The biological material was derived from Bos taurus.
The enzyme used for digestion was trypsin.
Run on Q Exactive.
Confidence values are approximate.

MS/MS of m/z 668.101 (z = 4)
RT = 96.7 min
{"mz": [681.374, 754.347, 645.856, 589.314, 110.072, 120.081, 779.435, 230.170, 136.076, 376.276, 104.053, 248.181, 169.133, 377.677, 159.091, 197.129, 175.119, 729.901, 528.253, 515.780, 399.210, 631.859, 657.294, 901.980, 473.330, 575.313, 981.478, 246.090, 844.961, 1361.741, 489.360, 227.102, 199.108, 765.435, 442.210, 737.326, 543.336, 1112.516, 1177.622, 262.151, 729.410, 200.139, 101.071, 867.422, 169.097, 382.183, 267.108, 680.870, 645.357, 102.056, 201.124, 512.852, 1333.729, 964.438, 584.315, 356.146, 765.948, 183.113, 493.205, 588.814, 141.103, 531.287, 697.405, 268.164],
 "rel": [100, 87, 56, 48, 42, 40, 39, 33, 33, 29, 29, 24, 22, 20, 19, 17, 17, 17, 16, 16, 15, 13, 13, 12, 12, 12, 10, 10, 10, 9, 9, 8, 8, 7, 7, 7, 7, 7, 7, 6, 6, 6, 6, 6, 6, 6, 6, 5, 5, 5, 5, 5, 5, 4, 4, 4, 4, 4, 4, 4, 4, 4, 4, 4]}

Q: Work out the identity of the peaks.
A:
ion	m/z
y1+ +R	175.119
y2+ +S	262.151
y3+ +H	399.210
y4+ +E	528.253
y5+ +E	657.294
y6+ +P	754.347
y6++	377.677
y8+ +NL	981.478
y9+ +M	1112.516
b7++	515.780
b8+ +F	1177.622
b8++	589.314
b9++ +L	645.856
b10+ +A	1361.741
b10++	681.374
b11++ +P	729.901
b12++ +V	779.435
b13++ +M	844.961
b14++ +N	901.980
y3-NH3+	382.183
y6-NH3+	737.326
b2-H2O+	442.210
AP-CO internal	141.103
AP internal	169.097
PV-CO internal	169.133
PV internal	197.129
PE-CO internal	199.108
PE internal	227.102
MN internal	246.090
EH internal	267.108
PVA internal	268.164
PEE internal	356.146
PEEH internal	493.205
imm. E	102.056
imm. M	104.053
imm. H	110.072
imm. F	120.081
intact tag	230.170

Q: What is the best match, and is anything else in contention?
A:
* (tmt)-DDRFPVAFLAPVMNLPEEHSR (prob. 0.99)

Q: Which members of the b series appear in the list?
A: b7, b8, b9, b10, b11, b12, b13 and b14.

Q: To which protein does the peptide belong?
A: Lipopolysaccharide-binding protein (LBP, Q2TBI0), residues 255 to 275.

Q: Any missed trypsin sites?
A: 1 in total, after R3.